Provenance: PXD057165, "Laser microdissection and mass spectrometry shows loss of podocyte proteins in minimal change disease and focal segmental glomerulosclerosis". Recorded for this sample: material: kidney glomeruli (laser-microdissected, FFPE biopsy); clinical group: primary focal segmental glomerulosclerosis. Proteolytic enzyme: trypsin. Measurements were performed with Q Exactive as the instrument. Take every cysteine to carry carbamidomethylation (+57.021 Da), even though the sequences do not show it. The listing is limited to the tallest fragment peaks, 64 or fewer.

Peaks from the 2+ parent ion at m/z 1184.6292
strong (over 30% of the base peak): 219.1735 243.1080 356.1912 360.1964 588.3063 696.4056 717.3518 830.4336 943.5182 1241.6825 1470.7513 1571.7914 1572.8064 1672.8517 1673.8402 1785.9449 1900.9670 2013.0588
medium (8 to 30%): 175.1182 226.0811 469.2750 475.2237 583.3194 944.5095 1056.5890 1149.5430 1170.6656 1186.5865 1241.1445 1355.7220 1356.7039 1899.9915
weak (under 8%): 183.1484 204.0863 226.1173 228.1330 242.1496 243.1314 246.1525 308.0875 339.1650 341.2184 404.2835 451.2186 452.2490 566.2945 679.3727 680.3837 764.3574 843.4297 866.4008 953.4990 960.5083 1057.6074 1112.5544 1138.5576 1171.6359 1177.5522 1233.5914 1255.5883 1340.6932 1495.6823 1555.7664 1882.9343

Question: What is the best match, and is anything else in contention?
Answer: NQILNLTTDNANILLQ(deam)IDNAR, 99%

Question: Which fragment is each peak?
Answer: 175.1182 (y1), 226.0811 (b2-NH3), 228.1330 (internal LN), 242.1496 (internal QI), 243.1080 (b2), 243.1314 (internal LQ(deam)), 246.1525 (y2), 339.1650 (b3-NH3), 341.2184 (internal ILN), 356.1912 (b3), 360.1964 (y3), 452.2490 (b4-NH3), 469.2750 (b4), 475.2237 (y4), 566.2945 (b5-NH3), 583.3194 (b5), 588.3063 (y5), 679.3727 (b6-NH3), 696.4056 (b6), 717.3518 (y6), 830.4336 (y7), 943.5182 (y8), 1056.5890 (y9), 1241.6825 (y11), 1355.7220 (y12), 1470.7513 (y13), 1571.7914 (y14), 1572.8064 (y14 M+1), 1672.8517 (y15), 1785.9449 (y16), 1882.9343 (y17-NH3), 1899.9915 (y17), 2013.0588 (y18)